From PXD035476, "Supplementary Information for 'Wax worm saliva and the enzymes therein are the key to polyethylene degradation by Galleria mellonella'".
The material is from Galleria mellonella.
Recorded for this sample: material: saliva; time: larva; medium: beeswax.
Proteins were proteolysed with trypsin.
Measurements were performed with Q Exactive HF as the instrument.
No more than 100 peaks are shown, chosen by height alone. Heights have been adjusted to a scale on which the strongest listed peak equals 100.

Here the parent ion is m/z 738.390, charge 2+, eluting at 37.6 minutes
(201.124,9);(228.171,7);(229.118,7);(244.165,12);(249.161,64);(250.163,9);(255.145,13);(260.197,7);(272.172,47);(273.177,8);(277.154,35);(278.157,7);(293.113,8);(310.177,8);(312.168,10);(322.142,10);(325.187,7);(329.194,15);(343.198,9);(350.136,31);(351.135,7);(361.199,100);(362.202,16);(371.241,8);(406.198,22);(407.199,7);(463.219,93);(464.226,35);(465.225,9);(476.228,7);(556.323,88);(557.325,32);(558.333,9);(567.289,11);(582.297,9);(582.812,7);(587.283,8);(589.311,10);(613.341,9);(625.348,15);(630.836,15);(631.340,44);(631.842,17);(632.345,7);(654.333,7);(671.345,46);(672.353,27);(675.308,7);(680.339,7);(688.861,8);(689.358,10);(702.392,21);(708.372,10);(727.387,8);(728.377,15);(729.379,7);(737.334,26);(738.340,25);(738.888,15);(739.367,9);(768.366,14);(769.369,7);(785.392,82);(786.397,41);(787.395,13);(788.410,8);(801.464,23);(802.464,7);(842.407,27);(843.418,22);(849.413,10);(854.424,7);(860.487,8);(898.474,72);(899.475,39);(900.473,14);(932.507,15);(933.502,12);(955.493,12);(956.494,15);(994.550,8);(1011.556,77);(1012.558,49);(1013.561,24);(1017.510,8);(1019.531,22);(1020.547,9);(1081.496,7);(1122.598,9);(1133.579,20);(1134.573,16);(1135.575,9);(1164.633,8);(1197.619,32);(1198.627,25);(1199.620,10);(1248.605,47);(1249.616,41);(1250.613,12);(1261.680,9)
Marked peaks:
b2	228.171
b3-18	325.187
b3	343.198
y2	361.199
y2 isotope	362.202
y3	476.228
y9^2	567.289
y4	589.311
b6	675.308
y11-17^2	680.339
y11^2	688.861
y11^2 isotope	689.358
y5	702.392
y6	801.464
y6 isotope	802.464
y7	932.507
y7 isotope	933.502
y8	1019.531
y9	1133.579
y9 isotope	1134.573
y9 2nd isotope	1135.575
y10	1248.605
y10 isotope	1249.616
y10 2nd isotope	1250.613
Ranking:
#1 VKDNSMVIIDWR: secure
Modifications: none
Elemental formula: C65H106N18O19S
Explained intensity: 22%
Bond coverage: 10 of 11
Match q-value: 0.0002
From protein: Basic juvenile hormone-suppressible protein 1 (LOC113509921, A0A6J1WF64)
Organism: Galleria mellonella
Observed mass: 1474.765 Da
Order taken from the database: W11-R12